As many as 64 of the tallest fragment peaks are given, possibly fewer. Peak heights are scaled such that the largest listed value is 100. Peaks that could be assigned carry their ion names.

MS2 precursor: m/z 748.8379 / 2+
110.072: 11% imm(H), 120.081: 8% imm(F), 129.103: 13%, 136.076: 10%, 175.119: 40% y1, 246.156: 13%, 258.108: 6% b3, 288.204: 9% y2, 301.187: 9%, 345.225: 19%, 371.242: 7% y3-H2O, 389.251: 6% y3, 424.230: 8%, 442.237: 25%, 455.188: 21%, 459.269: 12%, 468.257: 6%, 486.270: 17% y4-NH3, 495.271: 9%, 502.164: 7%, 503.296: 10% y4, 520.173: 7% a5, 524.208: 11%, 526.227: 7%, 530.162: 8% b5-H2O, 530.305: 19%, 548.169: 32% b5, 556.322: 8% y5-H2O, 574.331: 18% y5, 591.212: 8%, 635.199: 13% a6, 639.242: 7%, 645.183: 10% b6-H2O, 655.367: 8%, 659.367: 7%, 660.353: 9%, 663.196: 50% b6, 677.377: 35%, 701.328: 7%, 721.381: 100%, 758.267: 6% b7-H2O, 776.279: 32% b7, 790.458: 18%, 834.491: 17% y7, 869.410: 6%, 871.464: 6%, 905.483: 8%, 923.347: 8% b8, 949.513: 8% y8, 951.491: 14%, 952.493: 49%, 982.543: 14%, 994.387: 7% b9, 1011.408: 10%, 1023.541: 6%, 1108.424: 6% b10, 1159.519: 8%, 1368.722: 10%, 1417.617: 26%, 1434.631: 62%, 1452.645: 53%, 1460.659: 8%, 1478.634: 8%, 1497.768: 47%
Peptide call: AGEEHDIFANTLR plus an aluminium ion in place of three protons (+23.958 Da), site not determined
Confidence: 90%

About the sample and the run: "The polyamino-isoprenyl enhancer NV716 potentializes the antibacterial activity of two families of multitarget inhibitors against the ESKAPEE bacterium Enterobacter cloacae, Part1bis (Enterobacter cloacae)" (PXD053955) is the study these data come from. The sample under study is from Enterobacter cloacae. Cells treated overnight with probe plus NV716 were bead-lysed, clicked to desthiobiotin-PEG3-azide and enriched on streptavidin. Proteins ran briefly into a NuPAGE gel and were trypsin digested. LC-MS/MS ran on a Q Exactive Plus with HCD, label-free quantification. Sample conditions: strain: ATCC 23355; material: cell lysate; extract: streptavidin enrichment of click-labelled proteins. Proteolytic enzyme: trypsin. MS/MS acquired on Q Exactive Plus. Note that fragments of known charge are reported as if singly charged.